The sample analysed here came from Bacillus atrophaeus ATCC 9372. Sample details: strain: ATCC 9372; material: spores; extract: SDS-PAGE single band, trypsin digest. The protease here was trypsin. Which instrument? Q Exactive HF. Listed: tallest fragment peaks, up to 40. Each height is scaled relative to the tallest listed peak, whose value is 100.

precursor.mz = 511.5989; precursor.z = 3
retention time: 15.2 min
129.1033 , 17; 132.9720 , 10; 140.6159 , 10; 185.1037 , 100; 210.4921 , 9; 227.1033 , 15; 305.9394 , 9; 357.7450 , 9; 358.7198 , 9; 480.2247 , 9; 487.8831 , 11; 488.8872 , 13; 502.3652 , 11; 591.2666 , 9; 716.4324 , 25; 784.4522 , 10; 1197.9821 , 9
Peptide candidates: {"GHNPGQPEPLSGSKK": "60%"}
Measured neutral mass: 1531.775 Da
Annotated peaks:
129.1033 , 17 [y1-H2O]; 132.9720 , 10 [?]; 140.6159 , 10 [?]; 185.1037 , 100 [?]; 210.4921 , 9 [?]; 227.1033 , 15 [?]; 305.9394 , 9 [?]; 357.7450 , 9 [?]; 358.7198 , 9 [y7++]; 480.2247 , 9 [?]; 487.8831 , 11 [?]; 488.8872 , 13 [?]; 502.3652 , 11 [?]; 591.2666 , 9 [b6]; 716.4324 , 25 [y7]; 784.4522 , 10 [?]; 1197.9821 , 9 [?]